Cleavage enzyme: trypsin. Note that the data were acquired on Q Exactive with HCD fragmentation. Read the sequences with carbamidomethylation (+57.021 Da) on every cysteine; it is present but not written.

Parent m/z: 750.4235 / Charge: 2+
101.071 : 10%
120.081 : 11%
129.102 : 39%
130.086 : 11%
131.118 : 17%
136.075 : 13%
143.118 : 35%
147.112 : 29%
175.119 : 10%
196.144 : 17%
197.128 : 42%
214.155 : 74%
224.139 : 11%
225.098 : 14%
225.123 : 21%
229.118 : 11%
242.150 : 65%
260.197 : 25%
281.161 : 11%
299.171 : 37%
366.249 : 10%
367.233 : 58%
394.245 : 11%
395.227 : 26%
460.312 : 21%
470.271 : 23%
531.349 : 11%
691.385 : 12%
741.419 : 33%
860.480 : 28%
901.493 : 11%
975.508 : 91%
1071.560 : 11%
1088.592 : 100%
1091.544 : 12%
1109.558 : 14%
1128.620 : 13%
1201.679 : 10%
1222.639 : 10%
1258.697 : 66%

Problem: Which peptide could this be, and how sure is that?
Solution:
#1 QLGIIDNNTASILK (confidence 0.99)

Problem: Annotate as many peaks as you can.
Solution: y1 (147.112), y2 (260.197), y4 (460.312), y5 (531.349), y8 (860.480), y9 (975.508), y10 (1088.592), y11 (1201.679), y12 (1258.697), b2 (242.150), b3 (299.171), y1-H2O (129.102), y1-NH3 (130.086), y10-NH3 (1071.560), b2-H2O (224.139), b2-NH3 (225.123), b3-H2O (281.161), b4-H2O (394.245), b4-NH3 (395.227), b11-H2O (1109.558), b12-H2O (1222.639), a1 (101.071), a2 (214.155), p-H2O(2+) (741.419), internal ID (229.118)

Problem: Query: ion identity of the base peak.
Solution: Ion: y10. m/z: 1088.592. Corresponds to the last 10 residues (IDNNTASILK), charge 1+.